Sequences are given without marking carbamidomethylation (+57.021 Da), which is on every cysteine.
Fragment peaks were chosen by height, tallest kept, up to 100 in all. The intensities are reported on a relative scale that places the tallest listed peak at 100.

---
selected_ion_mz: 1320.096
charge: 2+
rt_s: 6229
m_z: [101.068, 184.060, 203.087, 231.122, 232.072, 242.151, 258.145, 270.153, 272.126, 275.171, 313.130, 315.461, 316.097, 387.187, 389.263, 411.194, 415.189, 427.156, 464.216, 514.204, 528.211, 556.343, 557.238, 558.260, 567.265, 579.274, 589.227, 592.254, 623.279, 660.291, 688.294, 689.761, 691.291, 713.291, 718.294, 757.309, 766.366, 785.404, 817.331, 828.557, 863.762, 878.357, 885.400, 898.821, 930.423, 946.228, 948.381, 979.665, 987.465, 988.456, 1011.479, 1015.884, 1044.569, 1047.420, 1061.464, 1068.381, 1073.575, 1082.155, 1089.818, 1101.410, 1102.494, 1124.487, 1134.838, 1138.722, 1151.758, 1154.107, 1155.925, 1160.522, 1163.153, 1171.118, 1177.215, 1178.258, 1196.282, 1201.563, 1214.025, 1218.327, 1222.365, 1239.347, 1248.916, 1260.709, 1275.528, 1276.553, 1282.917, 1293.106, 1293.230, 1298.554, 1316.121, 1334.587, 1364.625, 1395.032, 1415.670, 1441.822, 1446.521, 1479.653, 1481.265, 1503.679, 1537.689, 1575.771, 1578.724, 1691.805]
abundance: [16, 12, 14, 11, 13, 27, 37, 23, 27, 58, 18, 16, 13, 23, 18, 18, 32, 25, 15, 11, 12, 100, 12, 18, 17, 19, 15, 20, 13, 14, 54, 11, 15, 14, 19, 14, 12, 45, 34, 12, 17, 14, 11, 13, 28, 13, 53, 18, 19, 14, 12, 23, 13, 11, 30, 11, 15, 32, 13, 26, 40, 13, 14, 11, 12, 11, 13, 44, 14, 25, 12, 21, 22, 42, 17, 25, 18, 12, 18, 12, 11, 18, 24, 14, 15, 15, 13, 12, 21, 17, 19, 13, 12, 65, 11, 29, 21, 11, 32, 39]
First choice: MAAEEGVEMLVDYVDSDNDPALQK (prob. 0.99)
Mods: none | Molecular formula: C111H175N27O43S2 | Monoisotopic mass: 2638.1778 Da | Explained intensity: 36% | Bonds covered: 14 of 23 | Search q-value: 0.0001 | Species: Haloferax mediterranei | Residues the ladder does not order: M1-A2, A3-G6, S16-D17, N18-D19, P20-L22, Q23-K24
Peak identities: 203.09 b(2), 258.15 y(2)-NH3, 275.17 y(2), 556.34 y(5), 589.23 b(6), 688.29 b(7), 785.40 y(7), 817.33 b(8), 948.38 b(9), 987.47 y(9), 1061.46 b(10), 1102.49 y(10), 1160.52 b(11), 1201.56 y(11), 1364.63 y(12), 1479.65 y(13), 1537.69 b(14), 1578.72 y(14), 1691.81 y(15)

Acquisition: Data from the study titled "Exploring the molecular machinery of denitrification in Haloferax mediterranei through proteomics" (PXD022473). The material is from Haloferax mediterranei ATCC 33500. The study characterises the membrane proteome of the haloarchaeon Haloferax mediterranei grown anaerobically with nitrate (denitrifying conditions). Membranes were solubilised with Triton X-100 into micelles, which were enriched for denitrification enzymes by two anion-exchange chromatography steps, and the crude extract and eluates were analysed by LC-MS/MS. The sample: strain: R-4 (ATCC 33500); material: membrane fraction (detergent micelles); genotype: wild type; treatment: anaerobic with 50 mM nitrate (denitrifying); time: 6 days anaerobic incubation; medium: 20% salt water with 0.5% yeast extract; extract: Triton X-100 solubilised membrane proteins; method: reversed-phase peptide LC, positive ESI QTOF, Auto MS/MS. Digested with trypsin. Note that fragmentation was by CID.